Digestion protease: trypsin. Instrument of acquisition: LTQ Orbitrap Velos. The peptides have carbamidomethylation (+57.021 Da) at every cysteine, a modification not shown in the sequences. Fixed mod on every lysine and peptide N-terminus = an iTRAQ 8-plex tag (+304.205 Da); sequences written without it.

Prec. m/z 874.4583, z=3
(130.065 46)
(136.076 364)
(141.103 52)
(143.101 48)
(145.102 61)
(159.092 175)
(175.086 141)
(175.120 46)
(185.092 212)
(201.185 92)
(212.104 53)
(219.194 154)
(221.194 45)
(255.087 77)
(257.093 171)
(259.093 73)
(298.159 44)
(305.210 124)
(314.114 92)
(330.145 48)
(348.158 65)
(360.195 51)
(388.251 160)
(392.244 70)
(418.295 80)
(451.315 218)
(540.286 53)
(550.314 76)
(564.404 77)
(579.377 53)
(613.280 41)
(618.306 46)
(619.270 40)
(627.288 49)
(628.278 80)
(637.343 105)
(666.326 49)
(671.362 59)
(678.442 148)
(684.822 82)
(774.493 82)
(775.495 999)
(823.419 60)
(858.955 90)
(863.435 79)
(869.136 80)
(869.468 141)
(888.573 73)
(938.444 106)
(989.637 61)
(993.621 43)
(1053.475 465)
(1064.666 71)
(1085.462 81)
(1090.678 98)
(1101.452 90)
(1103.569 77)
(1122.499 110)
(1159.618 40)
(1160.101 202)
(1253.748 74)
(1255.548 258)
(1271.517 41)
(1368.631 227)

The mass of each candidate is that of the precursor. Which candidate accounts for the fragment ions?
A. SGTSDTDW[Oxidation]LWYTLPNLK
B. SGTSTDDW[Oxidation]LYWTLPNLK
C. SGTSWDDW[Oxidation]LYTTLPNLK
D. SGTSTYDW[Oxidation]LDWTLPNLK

(C)

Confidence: good, 90%
What each peak is: [(136.076, "Imm-Y"), (159.092, "Imm-W"), (212.104, "internal PN"), (305.210, "tag ion"), (388.251, "y4^2"), (392.244, "b1"), (451.315, "y1"), (550.314, "b3"), (564.404, "y2"), (637.343, "b4"), (678.442, "y3"), (775.495, "y4"), (823.419, "b5"), (888.573, "y5"), (938.444, "b6"), (989.637, "y6"), (1053.475, "b7"), (1090.678, "y7"), (1253.748, "y8"), (1255.548, "b8"), (1368.631, "b9")]